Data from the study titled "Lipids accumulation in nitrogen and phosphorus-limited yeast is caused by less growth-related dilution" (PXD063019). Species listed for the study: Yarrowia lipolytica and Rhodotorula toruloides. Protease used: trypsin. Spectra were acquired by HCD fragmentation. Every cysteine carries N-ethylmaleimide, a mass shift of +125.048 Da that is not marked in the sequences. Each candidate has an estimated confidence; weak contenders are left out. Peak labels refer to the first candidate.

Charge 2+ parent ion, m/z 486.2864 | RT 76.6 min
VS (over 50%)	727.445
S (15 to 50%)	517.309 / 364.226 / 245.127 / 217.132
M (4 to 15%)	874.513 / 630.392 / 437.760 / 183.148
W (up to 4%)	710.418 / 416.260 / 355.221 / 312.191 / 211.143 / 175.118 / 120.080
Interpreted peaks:
  175.118 y(1) +R
  416.260 y(3) +IQ
  517.309 y(4) +T
  630.392 y(5) +I
  727.445 y(6) +P
  364.226 y(6)^2+
  874.513 y(7) +F
  437.760 y(7)^2+
  245.127 b(2) +PF
  710.418 y(6)-NH3
  355.221 y(6)-H2O^2+
  217.132 a(2)
  183.148 PI-CO internal
  211.143 PI internal
  312.191 PIT internal
  120.080 imm(F)
Likeliest peptide: PFPITIQR
Chance of being right: 0.99
Mods: none; Chemical formula: C46H74N12O11; Precursor error: -1.8 ppm; Intensity explained: 100%; Specificity: one end was not made by the enzyme; Residues the ladder does not order: I6-Q7